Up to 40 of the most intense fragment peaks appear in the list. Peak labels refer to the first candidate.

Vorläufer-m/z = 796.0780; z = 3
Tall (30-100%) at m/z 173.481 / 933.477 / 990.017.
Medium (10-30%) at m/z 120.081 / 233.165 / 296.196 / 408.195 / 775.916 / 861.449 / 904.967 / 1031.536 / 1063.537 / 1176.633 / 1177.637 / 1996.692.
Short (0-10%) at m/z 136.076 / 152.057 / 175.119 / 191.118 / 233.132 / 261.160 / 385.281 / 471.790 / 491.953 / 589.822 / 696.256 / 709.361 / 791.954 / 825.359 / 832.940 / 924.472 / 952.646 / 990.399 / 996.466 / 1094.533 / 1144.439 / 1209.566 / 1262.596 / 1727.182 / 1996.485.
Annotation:
- y1 +R, 175.119
- y13 2+, 775.916
- y14 2+ +N, 832.940
- y15 2+ +G, 861.449
- y16 2+ +S, 904.967
- y17 2+ +G, 933.477
- y18 2+ +I, 990.017
- y19 2+ +M(ox), 1063.537
- y19 3+, 709.361
- b2 +FI, 261.160
- b3 +M(ox), 408.195
- y17-H2O 2+, 924.472
- y19-CH4SO 2+, 1031.536
- a2, 233.165
- Imm-F, 120.081
Best candidate: FIM(ox)IGSGNPQEGELRPQLLDR
Certainty: fairly high
PTMs: oxidation on M3
Elemental formula: C103H168N30O33S
Matched intensity: 50%
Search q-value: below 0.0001
Order not fixed by the main ion series: F1-I2, P9-D20

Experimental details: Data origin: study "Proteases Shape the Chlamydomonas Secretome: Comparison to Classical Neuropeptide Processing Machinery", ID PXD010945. Source organism: Chlamydomonas reinhardtii. Sample conditions: material: soluble secretome of mating gametes; extract: SDS-PAGE gel slice, tryptic digest. Protease used: trypsin. The measurements used Orbitrap Fusion as the mass spectrometer and HCD for fragmentation.